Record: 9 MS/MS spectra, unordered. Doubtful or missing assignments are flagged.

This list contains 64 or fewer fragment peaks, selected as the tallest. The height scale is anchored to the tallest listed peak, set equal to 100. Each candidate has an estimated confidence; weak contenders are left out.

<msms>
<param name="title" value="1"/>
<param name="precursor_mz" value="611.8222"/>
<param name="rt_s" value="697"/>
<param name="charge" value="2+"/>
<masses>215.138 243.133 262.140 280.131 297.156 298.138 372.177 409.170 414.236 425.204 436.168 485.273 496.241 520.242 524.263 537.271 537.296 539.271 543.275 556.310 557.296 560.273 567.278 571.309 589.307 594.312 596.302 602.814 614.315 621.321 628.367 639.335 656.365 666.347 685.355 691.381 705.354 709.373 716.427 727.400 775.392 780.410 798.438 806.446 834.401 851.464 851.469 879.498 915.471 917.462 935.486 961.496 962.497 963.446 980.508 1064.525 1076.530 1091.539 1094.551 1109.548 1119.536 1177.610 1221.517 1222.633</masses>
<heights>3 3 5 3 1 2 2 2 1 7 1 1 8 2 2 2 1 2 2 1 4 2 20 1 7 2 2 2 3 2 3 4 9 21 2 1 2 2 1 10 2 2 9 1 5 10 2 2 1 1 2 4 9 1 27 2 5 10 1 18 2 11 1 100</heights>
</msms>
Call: LEEK[+57.0215]VAAYDK - likely, 75% / anything else - unlikely, 25%
Fragment matches: 215.14 = a2, 243.13 = b2, 262.14 = y2, 372.18 = b3, 414.24 = internal EK[+57.0215]V, 425.20 = y3, 485.27 = internal EK[+57.0215]VA, 496.24 = y4, 543.28 = internal EEK[+57.0215]V, 557.30 = b4, 567.28 = y5, 602.81 = parent-18(2+), 628.37 = a5, 639.34 = b5-17, 656.37 = b5, 666.35 = y6, 727.40 = b6, 798.44 = b7, 851.46 = y7, 961.50 = b8, 962.50 = y8-18, 980.51 = y8, 1076.53 = b9, 1091.54 = y9-18, 1109.55 = y9, 1222.63 = parent

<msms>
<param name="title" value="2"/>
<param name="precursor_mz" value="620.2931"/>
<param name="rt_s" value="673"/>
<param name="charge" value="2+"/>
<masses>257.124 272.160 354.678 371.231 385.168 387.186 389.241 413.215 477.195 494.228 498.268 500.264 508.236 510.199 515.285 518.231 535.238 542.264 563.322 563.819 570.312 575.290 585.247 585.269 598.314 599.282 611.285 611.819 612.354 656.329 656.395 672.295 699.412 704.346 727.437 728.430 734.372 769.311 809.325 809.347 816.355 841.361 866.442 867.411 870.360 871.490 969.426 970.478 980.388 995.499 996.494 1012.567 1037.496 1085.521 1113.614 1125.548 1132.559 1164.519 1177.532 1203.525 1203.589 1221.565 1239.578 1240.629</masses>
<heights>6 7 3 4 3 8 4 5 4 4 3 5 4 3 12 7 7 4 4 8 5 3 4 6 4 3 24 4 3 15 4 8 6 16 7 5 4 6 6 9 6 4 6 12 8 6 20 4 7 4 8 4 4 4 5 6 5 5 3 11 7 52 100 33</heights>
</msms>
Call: EDKYE[+57.0215]EEIK - unlikely, 30% / EDKYEE[+57.0215]EIK - unlikely, 10% / anything else - possible, 60%
The fragments leave the site open.
Fragment matches (top candidate): 371.23 = y3-18, 389.24 = y3, 500.26 = y4-18, 518.23 = b4-18, 611.29 = parent-18(2+), 704.35 = y5, 867.41 = y6, 980.39 = b7, 995.50 = y7, 1239.58 = parent

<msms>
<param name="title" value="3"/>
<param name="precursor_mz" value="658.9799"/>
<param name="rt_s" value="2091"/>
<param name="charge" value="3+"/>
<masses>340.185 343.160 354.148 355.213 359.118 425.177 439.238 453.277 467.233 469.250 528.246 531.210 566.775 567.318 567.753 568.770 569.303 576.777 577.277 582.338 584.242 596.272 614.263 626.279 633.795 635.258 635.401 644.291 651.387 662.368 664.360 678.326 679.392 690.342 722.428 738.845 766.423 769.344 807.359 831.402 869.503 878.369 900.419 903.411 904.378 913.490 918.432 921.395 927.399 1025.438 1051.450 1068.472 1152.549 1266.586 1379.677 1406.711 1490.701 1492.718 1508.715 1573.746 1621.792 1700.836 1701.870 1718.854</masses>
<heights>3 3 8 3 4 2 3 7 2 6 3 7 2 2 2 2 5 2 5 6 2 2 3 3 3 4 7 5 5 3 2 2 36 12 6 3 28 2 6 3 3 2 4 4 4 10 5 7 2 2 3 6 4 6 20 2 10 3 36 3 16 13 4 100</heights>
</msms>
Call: C[+39.9949]LPIELNPHSFDSPHTK - likely, 70% / anything else - unlikely, 30%
Fragment matches: 340.19 = internal PIE, 354.15 = b3, 439.24 = a4, 467.23 = b4, 528.25 = y9(2+), 567.32 = internal PIELN, 569.30 = y5, 576.78 = y10(2+), 584.24 = internal PHSFD, 596.27 = b5, 633.80 = y11(2+), 690.34 = y12(2+), 831.40 = y7, 900.42 = y8-18, 918.43 = y8, 1152.55 = y10, 1266.59 = y11, 1379.68 = y12, 1490.70 = y13-18, 1508.72 = y13, 1621.79 = y14, 1700.84 = y15-18, 1718.85 = y15

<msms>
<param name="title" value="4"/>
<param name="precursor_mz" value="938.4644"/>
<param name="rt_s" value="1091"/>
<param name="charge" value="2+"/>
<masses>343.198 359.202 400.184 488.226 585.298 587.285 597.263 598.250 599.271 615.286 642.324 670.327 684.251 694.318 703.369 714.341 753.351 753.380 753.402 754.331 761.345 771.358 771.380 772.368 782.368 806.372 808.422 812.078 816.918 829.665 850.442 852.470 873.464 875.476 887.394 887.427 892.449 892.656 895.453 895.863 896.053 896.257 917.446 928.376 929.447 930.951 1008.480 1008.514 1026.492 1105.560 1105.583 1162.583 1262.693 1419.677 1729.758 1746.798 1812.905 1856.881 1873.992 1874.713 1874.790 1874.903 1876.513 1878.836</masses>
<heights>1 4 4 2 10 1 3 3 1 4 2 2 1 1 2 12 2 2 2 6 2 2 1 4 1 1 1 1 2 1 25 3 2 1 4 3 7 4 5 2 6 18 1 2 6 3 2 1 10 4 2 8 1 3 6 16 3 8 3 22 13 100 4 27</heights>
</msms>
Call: [+57.0215]-GEGVSQVGPGTPPAPESPR - possible, 60% / GE[+57.0215]GVSQVGPGTPPAPESPR - unlikely, 10% / anything else - unlikely, 30%
The fragments leave the site open.
Fragment matches (top candidate): 359.20 = y3, 400.18 = b4, 585.30 = y5, 597.26 = b6-18, 598.25 = b6-17, 714.34 = b7, 753.35 = b8-18, 753.38 = y7, 754.33 = b8-17, 771.36 = b8, 816.92 = y17(2+), 850.44 = y8, 929.45 = parent-18(2+), 1008.48 = b11-18, 1008.51 = y10, 1026.49 = b11, 1105.56 = y11, 1162.58 = y12

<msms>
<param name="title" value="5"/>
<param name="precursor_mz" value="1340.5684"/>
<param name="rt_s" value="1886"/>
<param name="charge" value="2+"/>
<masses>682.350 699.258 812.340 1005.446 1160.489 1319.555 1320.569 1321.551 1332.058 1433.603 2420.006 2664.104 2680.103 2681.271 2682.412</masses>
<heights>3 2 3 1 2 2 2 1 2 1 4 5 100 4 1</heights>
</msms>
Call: NFC[+57.0215]YGGISNFSNPGC[+57.0215]C[+57.0215]YGSSLYR - probable, 90%
Precursor error: +10.5 ppm
Intensity explained: 88%
Cleavages seen: 7 of 22
Fragment matches: 682.35 = y6, 699.26 = b6, 812.34 = b7, 1005.45 = y8, 1160.49 = b10, 1319.56 = y11, 1320.57 = y11 iso1, 1332.06 = parent-17(2+), 1433.60 = y12, 2680.10 = parent

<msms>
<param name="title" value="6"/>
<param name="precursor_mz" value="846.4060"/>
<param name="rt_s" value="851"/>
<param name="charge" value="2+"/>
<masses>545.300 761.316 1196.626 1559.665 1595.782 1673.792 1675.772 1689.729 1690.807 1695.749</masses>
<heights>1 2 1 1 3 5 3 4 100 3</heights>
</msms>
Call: SSYASQHSQLGQELR isolated at M+1 - unlikely, 30% / SSYASQHSQ[+0.9840]LGQELR - unlikely, 20% / anything else - possible, 50%
A deamidated peptide is hard to tell from a heavier isotope of the unmodified one.
Fragment matches (top candidate): 545.30 = y4, 761.32 = b7, 1690.81 = parent

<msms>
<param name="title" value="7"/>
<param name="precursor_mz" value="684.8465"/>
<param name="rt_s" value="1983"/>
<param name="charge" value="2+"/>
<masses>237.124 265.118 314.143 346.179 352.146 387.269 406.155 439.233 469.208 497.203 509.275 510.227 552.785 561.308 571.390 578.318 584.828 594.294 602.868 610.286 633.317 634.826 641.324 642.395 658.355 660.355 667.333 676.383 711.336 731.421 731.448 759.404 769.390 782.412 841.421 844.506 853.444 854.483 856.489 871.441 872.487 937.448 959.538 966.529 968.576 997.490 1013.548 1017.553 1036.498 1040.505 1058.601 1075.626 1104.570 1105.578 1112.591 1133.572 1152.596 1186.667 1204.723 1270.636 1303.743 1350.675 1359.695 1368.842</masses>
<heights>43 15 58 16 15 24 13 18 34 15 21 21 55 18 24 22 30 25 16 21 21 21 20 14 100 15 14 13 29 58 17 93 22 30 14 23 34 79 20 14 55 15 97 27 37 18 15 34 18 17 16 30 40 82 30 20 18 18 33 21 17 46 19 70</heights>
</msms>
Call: unknown

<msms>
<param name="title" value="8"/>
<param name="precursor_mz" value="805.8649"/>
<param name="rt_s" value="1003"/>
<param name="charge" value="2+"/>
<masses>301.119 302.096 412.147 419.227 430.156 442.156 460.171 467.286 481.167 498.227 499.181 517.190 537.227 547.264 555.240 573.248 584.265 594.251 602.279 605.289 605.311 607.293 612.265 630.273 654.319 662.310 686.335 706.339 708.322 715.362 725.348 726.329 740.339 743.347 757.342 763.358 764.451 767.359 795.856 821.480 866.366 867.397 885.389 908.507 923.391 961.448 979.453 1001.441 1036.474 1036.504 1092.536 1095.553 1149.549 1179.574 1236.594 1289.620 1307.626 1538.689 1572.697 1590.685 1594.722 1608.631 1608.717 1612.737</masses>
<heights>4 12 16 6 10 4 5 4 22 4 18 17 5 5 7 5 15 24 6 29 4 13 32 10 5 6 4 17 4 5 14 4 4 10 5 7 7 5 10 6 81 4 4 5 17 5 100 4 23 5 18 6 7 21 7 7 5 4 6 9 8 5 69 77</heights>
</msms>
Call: DGAEVTGLPMEGYGGR isolated at M+2 - possible, 50% / DGEAVTGLPMEGYGGR isolated at M+2 - unlikely, 5% / anything else - possible, 45%
These differ by one swap of neighbours.
Fragment matches (top candidate): 481.17 = internal MEGY, 555.24 = b6-18, 573.25 = b6, 612.27 = b7-18, 630.27 = b7, 725.35 = b8-18, 743.35 = b8, 795.86 = parent-18(2+), 866.37 = y8, 961.45 = y9-18, 979.45 = y9, 1036.47 = y10, 1236.59 = y12, 1608.72 = parent

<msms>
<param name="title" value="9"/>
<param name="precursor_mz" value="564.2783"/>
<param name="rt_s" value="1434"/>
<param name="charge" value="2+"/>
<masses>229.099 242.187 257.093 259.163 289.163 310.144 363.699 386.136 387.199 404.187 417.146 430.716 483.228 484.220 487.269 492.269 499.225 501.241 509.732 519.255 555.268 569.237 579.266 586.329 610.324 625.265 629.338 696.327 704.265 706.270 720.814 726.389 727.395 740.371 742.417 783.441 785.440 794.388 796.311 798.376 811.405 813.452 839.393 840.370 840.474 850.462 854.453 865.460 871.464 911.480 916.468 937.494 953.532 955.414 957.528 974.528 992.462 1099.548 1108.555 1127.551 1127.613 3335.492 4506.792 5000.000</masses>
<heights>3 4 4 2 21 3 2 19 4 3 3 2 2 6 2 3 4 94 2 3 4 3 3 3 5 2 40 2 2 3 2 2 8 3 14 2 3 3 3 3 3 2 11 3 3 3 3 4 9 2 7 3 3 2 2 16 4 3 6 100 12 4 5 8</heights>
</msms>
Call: C[+39.9949]LELKPDNR - likely, 75% / anything else - unlikely, 25%
Fragment matches: 229.10 = a2, 242.19 = internal LK, 257.09 = b2, 289.16 = y2, 386.14 = b3, 404.19 = y3, 483.23 = y4-18, 484.22 = y4-17, 499.23 = b4, 501.24 = y4, 555.27 = parent-18(2+), 629.34 = y5, 742.42 = y6, 811.41 = a7, 839.39 = b7, 854.45 = y7-17, 871.46 = y7, 1127.55 = parent

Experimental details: Sample organism: Mus musculus. Conditions of this sample: material: bone marrow myeloma cells; treatment: immunoprecipitation with anti-YBX1 antibody; extract: YBX1 immunoprecipitate, in-gel trypsin digest. Enzymatic digestion was performed using trypsin. Peptides were fragmented with CID and the spectra were recorded on Q Exactive HF.